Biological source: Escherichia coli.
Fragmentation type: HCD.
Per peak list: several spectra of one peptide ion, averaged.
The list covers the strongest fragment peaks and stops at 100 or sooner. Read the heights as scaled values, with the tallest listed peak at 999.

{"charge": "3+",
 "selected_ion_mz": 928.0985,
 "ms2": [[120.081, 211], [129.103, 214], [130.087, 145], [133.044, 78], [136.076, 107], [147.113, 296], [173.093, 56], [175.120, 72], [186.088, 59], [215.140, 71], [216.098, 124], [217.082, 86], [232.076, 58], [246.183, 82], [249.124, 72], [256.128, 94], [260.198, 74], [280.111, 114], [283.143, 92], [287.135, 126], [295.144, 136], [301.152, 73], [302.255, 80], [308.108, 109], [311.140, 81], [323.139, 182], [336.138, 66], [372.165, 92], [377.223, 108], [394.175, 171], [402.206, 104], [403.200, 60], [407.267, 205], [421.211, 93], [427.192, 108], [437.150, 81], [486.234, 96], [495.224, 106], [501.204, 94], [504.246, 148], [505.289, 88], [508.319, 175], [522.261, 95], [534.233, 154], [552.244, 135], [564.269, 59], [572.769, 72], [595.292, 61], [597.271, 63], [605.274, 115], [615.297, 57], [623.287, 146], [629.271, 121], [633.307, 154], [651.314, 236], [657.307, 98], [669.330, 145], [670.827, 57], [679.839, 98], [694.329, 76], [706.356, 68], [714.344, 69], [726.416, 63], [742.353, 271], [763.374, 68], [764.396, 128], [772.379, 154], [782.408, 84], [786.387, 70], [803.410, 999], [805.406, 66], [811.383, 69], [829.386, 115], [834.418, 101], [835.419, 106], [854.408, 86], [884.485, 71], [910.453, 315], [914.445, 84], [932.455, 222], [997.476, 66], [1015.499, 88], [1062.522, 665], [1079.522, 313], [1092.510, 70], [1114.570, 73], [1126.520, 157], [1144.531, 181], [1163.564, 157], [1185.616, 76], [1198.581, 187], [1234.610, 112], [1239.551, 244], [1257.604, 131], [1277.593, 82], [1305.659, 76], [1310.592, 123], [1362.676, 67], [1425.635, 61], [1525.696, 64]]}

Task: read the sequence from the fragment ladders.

Precursor at m/z 928.0985 and 3+, hence neutral mass 2781.274 Da.

With water plus a proton (19.018) as the starting point, the y ladder from the C-terminus reads:
y1 147.113: +128.095 = K
y2 246.183: +99.070 = V
y3 377.223: +131.040 = M
y4 505.289: +128.066 = Q
y6 706.356: +201.067 = a gap, perhaps N + S
y7 803.410: +97.054 = P
y8 932.455: +129.045 = E
y9 1079.522: +147.067 = F
y(n) 1239.551: +160.029 = a gap, perhaps C + G
y(n) 1310.592: +71.041 = A
y(n) 1525.696: +215.104 = a gap, perhaps N + T, or Q + S
Remaining mass between the last y ion and MH+: 1256.58 = a gap, not read here

b ladder from the N-terminus, baseline proton = 1.007:
b(n) 372.165: +371.158 = a gap, not read here
b(n) 501.204: +129.039 = E
b(n) 629.271: +128.067 = Q
b(n) 742.353: +113.082 = L/I
b(n) 829.386: +87.033 = S
b(n) 1015.499: +186.113 = a gap, perhaps S + V
b(n) 1144.531: +129.032 = E
b(n) 1257.604: +113.073 = L/I

What the steps support is <gap 371.158>EQLS<gap 186.113>EL<gap 215.104>A<gap 160.029>FEP<gap 201.067>QMVK; they leave the rest open. L is written for L/I.

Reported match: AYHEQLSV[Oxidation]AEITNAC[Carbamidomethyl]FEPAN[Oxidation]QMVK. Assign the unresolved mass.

371.158 = AYH (calculated 371.159)
186.113 = V[Oxidation]A (calculated 186.100)
215.104 = TN (calculated 215.091)
160.029 = C[Carbamidomethyl] (calculated 160.031)
201.067 = AN[Oxidation] (calculated 201.075)
Peptide mass: 2781.274 Da (calculated).

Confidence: 99%
Marked peaks:
- y1, 147.113
- y2, 246.183
- y3, 377.223
- y4, 505.289
- y6, 706.356
- y7, 803.410
- y7++, 402.206
- y8, 932.455
- y9, 1079.522
- y10, 1239.551
- y11, 1310.592
- y13, 1525.696
- b3, 372.165
- b4, 501.204
- b5, 629.271
- b6, 742.353
- b7, 829.386
- b9, 1015.499
- b10, 1144.531
- b10++, 572.769
- b11, 1257.604
- b12++, 679.839
- b14++, 772.379
- y1-H2O, 129.103
- y1-NH3, 130.087
- y7-NH3, 786.387
- y8-H2O, 914.445
- b7-H2O, 811.383
- b9-H2O, 997.476
- b10-H2O, 1126.520
- b12-H2O++, 670.827
- b14-H2O++, 763.374
- internal NA, 186.088
- internal IT, 215.140
- internal TN, 216.098
- internal AC[Carbamidomethyl], 232.076
- internal C[Carbamidomethyl]F-CO, 280.111
- internal TNA, 287.135
- internal C[Carbamidomethyl]F, 308.108
- internal PAN[Oxidation]Q, 427.192
- internal C[Carbamidomethyl]FE, 437.150
- internal PAN[Oxidation]QMV, 657.307
- imm. F, 120.081
- imm. C(cam), 133.044
- imm. Y, 136.076